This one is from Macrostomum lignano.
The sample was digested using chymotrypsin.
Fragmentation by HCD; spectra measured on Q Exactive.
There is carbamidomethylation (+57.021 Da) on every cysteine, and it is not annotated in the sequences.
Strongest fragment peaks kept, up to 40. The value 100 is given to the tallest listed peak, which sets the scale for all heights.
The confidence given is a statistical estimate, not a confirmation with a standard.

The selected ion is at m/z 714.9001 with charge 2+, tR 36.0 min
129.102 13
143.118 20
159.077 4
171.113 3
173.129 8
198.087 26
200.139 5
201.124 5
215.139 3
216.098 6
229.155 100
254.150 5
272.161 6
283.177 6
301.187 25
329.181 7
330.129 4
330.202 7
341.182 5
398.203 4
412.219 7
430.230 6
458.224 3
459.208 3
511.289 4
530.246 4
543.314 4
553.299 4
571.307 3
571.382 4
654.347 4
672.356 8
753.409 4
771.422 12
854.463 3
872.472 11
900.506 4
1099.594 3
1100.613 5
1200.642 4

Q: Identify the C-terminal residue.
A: L/I (leucine or isoleucine).

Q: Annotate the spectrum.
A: y2 +PL (229.155) | y3 +T (330.202) | y5 +KL (571.382) | y8 +EEA (900.506) | y10 +TV (1100.613) | b2 +AS (159.077) | b3 +G (216.098) | b4 +I (329.181) | b5 +T (430.230) | b11 (1099.594) | b12 +T (1200.642) | b3-H2O (198.087) | b5-H2O (412.219) | b6-H2O (511.289) | a4 (301.187) | int(GI-CO) (143.118) | int(GI) (171.113) | int(TV-CO) (173.129) | int(AK) (200.139) | int(TV) (201.124) | int(IT) (215.139) | int(GIT-H2O) (254.150) | int(GIT) (272.161) | int(EEA) (330.129) | int(EEAK) (458.224) | int(TVEE) (459.208)

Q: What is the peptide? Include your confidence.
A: ASGITVEEAKLTPL (confidence 0.99)

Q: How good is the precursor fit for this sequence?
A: Since the calculated m/z is 714.9009, the error works out to -1.1 ppm.

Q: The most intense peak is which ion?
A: You are looking at y2 at m/z 229.155, which corresponds to the last 2 residues (PL), charge 1+.

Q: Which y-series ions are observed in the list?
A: y2, y3, y5, y8 and y10.